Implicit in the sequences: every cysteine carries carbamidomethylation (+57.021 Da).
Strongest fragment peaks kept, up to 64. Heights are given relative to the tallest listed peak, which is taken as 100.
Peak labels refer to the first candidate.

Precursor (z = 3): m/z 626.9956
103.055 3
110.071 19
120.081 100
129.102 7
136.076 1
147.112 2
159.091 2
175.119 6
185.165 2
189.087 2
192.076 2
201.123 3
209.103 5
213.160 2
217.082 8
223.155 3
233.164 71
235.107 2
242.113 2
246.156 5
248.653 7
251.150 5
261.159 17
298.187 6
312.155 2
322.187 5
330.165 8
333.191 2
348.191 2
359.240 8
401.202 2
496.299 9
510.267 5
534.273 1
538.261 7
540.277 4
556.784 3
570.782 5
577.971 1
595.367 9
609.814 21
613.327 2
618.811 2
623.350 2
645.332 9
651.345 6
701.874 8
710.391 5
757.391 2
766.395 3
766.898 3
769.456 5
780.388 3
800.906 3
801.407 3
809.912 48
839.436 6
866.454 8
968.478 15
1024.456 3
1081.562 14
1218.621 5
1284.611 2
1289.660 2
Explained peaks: y1+ +R = 175.119; y2+ +A = 246.156; y3+ +L = 359.240; y4+ +H = 496.299; y4++ = 248.653; y5+ +V = 595.367; y5++ = 298.187; y6+ +D = 710.391; y7+ +E = 839.436; y8+ +E = 968.478; y9+ +L = 1081.562; y10+ +H = 1218.621; y10++ = 609.814; y11+ +A = 1289.660; y11++ = 645.332; y12++ +L = 701.874; y13++ +E = 766.395; y14++ +S = 809.912; y14+++ = 540.277; y15++ +L = 866.454; y15+++ = 577.971; b2+ +FL = 261.159; b3+ +S = 348.191; b11+ = 1284.611; y13-H2O++ = 757.391; y14-H2O++ = 800.906; a2+ = 233.164; internal SE-CO = 189.087; internal LS = 201.123; internal AH = 209.103; internal SE = 217.082; internal HL-CO = 223.155; internal HL = 251.150; internal LSE-H2O = 312.155; internal LAH = 322.187; internal LSE = 330.165; internal SELA = 401.202; immonium H = 110.071; immonium F = 120.081; y13++ 13C = 766.898; y14-H2O++ 13C = 801.407
Ranked matches:
* FLSELAHLEEDVHLAR 99%
Mods: none; Elemental formula: C84H131N23O26; Precursor error: +0.7 ppm; Share of listed intensity explained: 87%; Protein: Myomesin-2 (MYOM2, P54296); Location: 104-119; Organism: Homo sapiens; Neutral mass: 1877.965 Da; Order not fixed by the main ion series: none

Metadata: Origin (species): Homo sapiens. The sample: method: strong cation exchange fractionation; extract: strong cation exchange peptide fraction; fraction: SCX fraction X. The protein sample was treated with trypsin for digestion. These are HCD spectra.